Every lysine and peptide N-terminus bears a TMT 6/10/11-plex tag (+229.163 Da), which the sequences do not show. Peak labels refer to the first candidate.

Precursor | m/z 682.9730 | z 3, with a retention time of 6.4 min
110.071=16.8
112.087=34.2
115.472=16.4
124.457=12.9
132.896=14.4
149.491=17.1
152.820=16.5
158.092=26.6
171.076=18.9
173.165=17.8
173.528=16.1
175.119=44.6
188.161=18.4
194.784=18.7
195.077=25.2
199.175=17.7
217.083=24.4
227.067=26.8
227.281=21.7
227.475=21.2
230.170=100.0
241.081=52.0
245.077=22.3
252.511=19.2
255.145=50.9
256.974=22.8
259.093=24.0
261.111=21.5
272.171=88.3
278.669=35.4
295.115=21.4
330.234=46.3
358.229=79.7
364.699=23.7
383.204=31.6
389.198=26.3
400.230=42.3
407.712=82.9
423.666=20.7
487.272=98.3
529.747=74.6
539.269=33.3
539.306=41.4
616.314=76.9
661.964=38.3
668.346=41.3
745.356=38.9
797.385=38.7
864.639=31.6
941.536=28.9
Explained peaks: 175.119 y1; 272.171 y2; 400.230 y3; 278.669 y4²⁺; 407.712 y6²⁺; 529.747 y8²⁺; 358.229 b1; 487.272 b2; 616.314 b3; 745.356 b4; 158.092 y1-NH3; 255.145 y2-NH3; 383.204 y3-NH3; 539.306 y4-NH3; 668.346 y5-NH3; 797.385 y6-NH3; 330.234 a1; 217.083 int. ED-CO; 227.067 int. ED-H2O; 241.081 int. EE-H2O; 245.077 int. ED; 259.093 int. EE; 112.087 imm R-NH3; 230.170 cleaved tag
Suggested sequence: QEEEEDEDEERQPR (confident)
Mods: only the fixed ones | Elemental formula: C78[13C]4H128N23[15N]O37 | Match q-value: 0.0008 | Residues whose order the peaks leave open: E5-D6, E7-D8

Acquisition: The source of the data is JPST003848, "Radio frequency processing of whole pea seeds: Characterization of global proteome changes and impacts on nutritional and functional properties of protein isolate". The sample derives from Lathyrus oleraceus subsp. oleraceus. Sample conditions: material: seed protein isolate. Protein cleavage by trypsin. The spectra come from Q Exactive, and fragmentation was by HCD.